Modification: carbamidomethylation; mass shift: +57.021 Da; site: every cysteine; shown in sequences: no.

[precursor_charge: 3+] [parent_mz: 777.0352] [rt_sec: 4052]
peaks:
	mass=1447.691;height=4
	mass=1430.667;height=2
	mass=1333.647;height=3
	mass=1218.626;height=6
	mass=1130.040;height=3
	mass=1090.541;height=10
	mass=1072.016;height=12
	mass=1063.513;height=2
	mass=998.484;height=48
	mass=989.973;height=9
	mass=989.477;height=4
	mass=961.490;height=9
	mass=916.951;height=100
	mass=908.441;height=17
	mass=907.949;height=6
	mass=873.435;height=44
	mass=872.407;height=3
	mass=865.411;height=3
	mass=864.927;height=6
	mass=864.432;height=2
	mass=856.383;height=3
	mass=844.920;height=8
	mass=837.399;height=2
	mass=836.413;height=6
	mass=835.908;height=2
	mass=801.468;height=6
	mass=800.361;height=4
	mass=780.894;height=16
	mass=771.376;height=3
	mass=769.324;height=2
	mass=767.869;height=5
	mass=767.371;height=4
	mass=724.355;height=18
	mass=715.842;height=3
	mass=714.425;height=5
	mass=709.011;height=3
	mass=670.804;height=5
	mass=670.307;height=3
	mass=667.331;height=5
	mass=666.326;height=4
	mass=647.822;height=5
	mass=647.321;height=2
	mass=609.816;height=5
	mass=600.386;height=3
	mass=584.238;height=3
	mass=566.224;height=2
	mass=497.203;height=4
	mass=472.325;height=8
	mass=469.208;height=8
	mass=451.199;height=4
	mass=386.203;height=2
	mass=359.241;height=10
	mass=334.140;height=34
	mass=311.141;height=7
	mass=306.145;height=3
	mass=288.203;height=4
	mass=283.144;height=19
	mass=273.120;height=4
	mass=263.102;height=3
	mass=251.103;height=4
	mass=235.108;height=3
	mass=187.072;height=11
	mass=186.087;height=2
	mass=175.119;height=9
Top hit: ADFYSGQINDKECSNQIALR (0.99)
Mods: only the fixed ones
Elemental formula: C98H153N29O35S
Theoretical neutral mass: 2328.0805 Da
Precursor mass error: +1.4 ppm
Intensity explained: 89%
Bonds covered: 17 of 19
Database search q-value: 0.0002
Protein's organism: Pristionchus pacificus
Measured neutral mass: 2328.084 Da
Residues whose order the peaks leave open: A1-D2, C13-S14
What each peak is: 916.951 y16^2, 998.484 y17^2, 873.435 y15^2, 334.140 b3, 283.144 internal FY-CO, 724.355 y12^2, 908.441 y16-NH3^2, 780.894 y13^2, 1072.016 y18^2, 187.072 b2, 1090.541 y9, 359.241 y3, 989.973 y17-NH3^2, 175.119 y1, 961.490 y8, 469.208 a4, 844.920 y14^2, 472.325 y4, 311.141 internal FY, 864.927 y15-NH3^2, 836.413 y14-NH3^2, 907.949 y16-H2O^2, 1218.626 y10, 667.331 y11^2, 714.425 y6, 609.816 y10^2, 288.203 y2, 989.477 y17-H2O^2, 273.120 internal SGQ, 1447.691 y12, 497.203 b4, 251.103 internal YS, 306.145 a3, 263.102 internal DF, 584.238 b5, 235.108 internal DF-CO, 715.842 y12-NH3^2, 600.386 y5, 1333.647 y11, 1063.513 y18-NH3^2, 864.432 y15-H2O^2, 186.087 internal GQ, 1430.667 y12-NH3, 386.203 internal SGQI, 566.224 b5-H2O, 769.324 b7

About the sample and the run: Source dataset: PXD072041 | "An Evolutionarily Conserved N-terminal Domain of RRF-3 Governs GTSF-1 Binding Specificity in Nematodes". Organisms in this study: Caenorhabditis briggsae and Pristionchus pacificus. Recorded for this sample: material: whole animals (gravid adults); genotype: wild type; treatment: IgG control (rabbit IgG); time: adult; extract: immunoprecipitation. Peptides were produced with trypsin as the protease. Precursors were fragmented using HCD; instrument: Q Exactive Plus.